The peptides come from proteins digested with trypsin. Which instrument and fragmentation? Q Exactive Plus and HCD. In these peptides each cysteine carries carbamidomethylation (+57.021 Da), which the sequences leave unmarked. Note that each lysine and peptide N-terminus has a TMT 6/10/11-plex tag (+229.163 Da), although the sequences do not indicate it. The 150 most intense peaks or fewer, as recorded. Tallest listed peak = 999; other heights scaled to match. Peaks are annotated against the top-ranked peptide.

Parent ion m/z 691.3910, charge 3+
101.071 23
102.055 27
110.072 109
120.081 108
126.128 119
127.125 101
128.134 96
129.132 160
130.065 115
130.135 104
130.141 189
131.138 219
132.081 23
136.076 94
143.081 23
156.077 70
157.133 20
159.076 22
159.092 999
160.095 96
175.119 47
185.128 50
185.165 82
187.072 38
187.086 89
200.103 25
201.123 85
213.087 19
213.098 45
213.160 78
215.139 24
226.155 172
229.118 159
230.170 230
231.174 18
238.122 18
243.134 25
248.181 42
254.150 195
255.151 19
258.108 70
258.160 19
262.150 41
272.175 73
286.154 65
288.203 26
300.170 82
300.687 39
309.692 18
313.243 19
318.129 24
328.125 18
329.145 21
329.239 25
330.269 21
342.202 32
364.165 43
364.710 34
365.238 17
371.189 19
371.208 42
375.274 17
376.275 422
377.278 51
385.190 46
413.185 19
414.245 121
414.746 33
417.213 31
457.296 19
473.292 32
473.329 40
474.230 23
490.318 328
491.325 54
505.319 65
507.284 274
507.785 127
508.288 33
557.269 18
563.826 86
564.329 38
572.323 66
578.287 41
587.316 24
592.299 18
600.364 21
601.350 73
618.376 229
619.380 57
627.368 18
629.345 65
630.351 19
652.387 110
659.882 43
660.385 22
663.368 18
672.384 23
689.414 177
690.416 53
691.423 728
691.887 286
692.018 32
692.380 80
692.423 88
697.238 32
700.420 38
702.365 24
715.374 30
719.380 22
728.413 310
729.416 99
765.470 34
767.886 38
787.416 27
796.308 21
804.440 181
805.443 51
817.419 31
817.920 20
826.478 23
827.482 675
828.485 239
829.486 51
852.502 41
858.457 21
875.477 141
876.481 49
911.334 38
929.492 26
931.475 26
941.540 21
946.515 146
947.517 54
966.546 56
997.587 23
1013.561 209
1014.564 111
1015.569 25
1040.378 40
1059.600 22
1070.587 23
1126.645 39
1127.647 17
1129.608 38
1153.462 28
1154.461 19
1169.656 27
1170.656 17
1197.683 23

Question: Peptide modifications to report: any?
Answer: Modifications to report: none.

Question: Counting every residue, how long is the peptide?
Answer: Length: 15 residues.

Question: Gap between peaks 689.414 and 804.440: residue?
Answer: The residue mass of aspartate (D) is 115.027, which matches the gap of 115.026.

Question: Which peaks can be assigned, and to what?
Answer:
ion	m/z
y_1	376.275
y_2	490.318
y_3	618.376
y_3²⁺	309.692
y_4	689.414
y_5	804.440
y_6	875.477
y_7	946.515
y_8	1059.600
b_1	329.239
b_2	457.296
b_3	572.323
b_4	629.345
b_5	728.413
b_6	827.482
b_7	1013.561
b_8	1126.645
b_9	1197.683
y_2-NH3	473.292
y_3-H2O	600.364
y_3-NH3	601.350
y_4-NH3	672.384
y_5-NH3	787.416
y_6-NH3	858.457
y_7-NH3	929.492
a_5	700.420
int(AA)	143.081
int(LA-CO)	157.133
int(AD-CO)	159.076
int(LA)	185.128
int(AD)	187.072
int(AQ)	200.103
int(AAD)	258.108
int(VW-CO)	258.160
int(WL-CO)	272.175
int(VW)	286.154
int(WL)	300.170
int(AADA)	329.145
int(DGVV)	371.189
int(WLA)	371.208
imm(Q)	101.071
imm(W)	159.092
tag ion	230.170
tag reporter	126.128
tag reporter	127.125
tag reporter	128.134
tag reporter	129.132
tag reporter	130.135
tag reporter	130.141
tag reporter	131.138
imm(W) M+1	160.095
tag ion M+1	231.174
y_1 M+1	377.278
y_2 M+1	491.325
y_3 M+1	619.380
b_4 M+1	630.351
y_4 M+1	690.416
b_5 M+1	729.416
y_5 M+1	805.443
b_6 M+1	828.485
b_6 M+2	829.486
y_6 M+1	876.481
y_7 M+1	947.517
b_7 M+1	1014.564
b_7 M+2	1015.569
b_8 M+1	1127.647

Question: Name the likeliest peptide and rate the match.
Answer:
#1 VQDGVVWLAADAQNK	confident